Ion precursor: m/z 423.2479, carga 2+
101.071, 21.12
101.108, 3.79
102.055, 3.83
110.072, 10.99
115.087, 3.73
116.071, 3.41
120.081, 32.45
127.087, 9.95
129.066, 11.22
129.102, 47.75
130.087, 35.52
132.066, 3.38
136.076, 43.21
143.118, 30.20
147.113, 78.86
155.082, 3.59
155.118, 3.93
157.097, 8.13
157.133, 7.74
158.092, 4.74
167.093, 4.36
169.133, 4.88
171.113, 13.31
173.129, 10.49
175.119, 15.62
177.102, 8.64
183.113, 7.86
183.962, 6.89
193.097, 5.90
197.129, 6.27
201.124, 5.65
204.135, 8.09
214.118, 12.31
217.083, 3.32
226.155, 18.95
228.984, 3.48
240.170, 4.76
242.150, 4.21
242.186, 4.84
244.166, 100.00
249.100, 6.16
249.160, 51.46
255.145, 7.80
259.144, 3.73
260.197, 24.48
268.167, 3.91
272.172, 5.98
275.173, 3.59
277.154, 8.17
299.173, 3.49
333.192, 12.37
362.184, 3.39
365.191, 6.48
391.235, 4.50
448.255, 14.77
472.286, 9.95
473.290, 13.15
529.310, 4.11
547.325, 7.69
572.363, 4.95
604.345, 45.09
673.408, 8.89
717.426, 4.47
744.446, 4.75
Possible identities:
- GAIGVGFPK | 99%
Mods: none
Theoretical neutral mass: 844.4807 Da
Cleavages seen: 7 of 8
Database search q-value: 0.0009
Observed mass: 844.481 Da
Annotated peaks: {"y1": 147.113, "y2": 244.166, "y3": 391.235, "y4": 448.255, "y5": 547.325, "y6": 604.345, "y7": 717.426, "b2": 129.066, "b3": 242.150, "b4": 299.173, "y1-H2O": 129.102, "y1-NH3": 130.087, "y2-H2O": 226.155, "a2": 101.071, "int. IG-CO": 143.118, "int. GV": 157.097, "int. IG": 171.113, "int. GVG": 214.118, "imm K": 101.108, "imm F": 120.081}

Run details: The biological source of the sample is Methylomonas sp. Recorded for this sample: strain: DH-1; material: cells; medium: nitrate mineral salts medium with 20% methane. Proteolysis: trypsin. The mass spectrometer used was Q Exactive Plus, with HCD as the fragmentation method.